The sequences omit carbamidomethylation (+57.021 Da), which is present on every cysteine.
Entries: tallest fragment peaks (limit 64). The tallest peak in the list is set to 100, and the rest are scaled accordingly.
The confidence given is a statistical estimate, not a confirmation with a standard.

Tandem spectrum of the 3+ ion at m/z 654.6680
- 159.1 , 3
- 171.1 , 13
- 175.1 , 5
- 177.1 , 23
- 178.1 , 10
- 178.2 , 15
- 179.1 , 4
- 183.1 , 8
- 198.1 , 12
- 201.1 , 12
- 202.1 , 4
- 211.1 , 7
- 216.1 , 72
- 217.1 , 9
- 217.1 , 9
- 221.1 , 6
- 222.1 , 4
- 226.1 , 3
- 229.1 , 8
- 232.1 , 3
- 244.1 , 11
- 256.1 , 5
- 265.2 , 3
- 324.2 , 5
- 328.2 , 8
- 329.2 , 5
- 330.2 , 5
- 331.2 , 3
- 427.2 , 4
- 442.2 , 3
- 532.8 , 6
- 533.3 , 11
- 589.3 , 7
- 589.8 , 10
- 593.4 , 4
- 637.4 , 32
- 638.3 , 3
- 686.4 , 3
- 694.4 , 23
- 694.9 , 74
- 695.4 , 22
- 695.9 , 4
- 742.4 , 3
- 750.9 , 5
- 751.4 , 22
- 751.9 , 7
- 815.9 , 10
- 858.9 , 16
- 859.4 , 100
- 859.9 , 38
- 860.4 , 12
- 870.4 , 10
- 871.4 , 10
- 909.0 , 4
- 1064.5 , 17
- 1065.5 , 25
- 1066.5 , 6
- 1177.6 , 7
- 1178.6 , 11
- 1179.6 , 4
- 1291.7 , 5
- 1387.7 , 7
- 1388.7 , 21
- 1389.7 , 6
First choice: no reliable match
Measured neutral mass: 1960.982 Da

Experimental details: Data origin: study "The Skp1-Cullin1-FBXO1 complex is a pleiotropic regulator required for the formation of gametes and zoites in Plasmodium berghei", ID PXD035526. The sample was sourced from Plasmodium berghei anka. Sample conditions: strain: ANKA; extract: anti-HA co-immunoprecipitation. The fragment scans are low resolution (about ±0.5 m/z).